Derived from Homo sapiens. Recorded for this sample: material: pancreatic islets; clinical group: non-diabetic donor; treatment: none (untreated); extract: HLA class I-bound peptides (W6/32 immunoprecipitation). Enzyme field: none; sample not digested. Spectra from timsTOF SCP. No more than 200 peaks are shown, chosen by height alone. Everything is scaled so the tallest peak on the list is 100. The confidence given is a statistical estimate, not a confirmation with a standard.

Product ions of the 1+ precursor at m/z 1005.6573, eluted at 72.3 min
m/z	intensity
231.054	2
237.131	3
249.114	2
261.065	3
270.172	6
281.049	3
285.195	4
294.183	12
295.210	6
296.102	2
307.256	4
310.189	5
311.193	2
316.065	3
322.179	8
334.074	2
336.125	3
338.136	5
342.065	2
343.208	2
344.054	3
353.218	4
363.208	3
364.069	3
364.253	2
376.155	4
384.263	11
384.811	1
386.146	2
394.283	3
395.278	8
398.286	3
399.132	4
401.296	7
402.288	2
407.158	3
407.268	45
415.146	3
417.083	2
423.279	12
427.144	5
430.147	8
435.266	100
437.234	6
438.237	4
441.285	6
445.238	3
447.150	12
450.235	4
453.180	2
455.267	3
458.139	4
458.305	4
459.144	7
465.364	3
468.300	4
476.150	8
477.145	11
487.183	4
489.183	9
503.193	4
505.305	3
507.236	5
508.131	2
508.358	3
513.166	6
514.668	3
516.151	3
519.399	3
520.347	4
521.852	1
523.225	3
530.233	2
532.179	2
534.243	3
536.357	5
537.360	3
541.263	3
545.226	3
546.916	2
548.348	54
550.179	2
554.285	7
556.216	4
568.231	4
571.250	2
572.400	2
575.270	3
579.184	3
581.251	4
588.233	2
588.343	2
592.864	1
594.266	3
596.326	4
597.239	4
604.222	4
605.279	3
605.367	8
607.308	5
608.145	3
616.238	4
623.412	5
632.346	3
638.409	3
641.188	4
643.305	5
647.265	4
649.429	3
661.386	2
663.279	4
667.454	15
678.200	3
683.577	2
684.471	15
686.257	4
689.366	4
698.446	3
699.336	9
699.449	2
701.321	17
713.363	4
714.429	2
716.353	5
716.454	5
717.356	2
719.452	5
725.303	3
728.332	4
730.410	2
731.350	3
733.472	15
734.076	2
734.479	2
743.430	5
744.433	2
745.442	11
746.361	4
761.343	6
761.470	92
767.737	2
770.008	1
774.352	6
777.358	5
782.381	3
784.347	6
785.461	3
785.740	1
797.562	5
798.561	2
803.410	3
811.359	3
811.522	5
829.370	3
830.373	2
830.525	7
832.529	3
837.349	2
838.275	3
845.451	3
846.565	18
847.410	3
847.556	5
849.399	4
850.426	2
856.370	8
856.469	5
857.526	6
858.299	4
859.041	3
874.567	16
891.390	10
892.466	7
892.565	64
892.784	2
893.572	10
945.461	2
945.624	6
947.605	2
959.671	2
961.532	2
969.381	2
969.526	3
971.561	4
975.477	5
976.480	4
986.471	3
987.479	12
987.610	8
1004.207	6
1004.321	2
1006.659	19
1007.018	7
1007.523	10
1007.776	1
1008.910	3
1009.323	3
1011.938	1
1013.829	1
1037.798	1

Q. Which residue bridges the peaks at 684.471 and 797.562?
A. The gap is 113.091, which matches leucine or isoleucine (L/I), residue mass 113.084.

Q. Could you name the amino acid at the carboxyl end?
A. Leucine or isoleucine (L/I)

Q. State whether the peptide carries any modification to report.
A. Yes, this peptide has cyclisation to pyroglutamate on the N-terminus.

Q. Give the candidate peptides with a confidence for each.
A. (-17.03)-QPLLLGRII - near certain, 99%

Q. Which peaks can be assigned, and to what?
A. {"435.266": "b4", "761.470": "b7", "548.348": "b5", "407.268": "a4", "846.565": "a8", "874.567": "b8", "733.472": "a7", "667.454": "y6-NH3", "684.471": "y6", "294.183": "a3", "605.367": "b6", "322.179": "b3", "987.610": "precursor-H2O", "401.296": "y3", "441.285": "y4-NH3", "857.526": "b8-NH3", "847.556": "a8 iso1", "797.562": "y7", "458.305": "y4", "520.347": "a5", "588.343": "b6-NH3", "734.479": "a7 iso1", "798.561": "y7 iso1"}

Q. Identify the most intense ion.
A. m/z 435.266 is labelled b4, which refers to the first 4 residues (QPLL), charge 1+.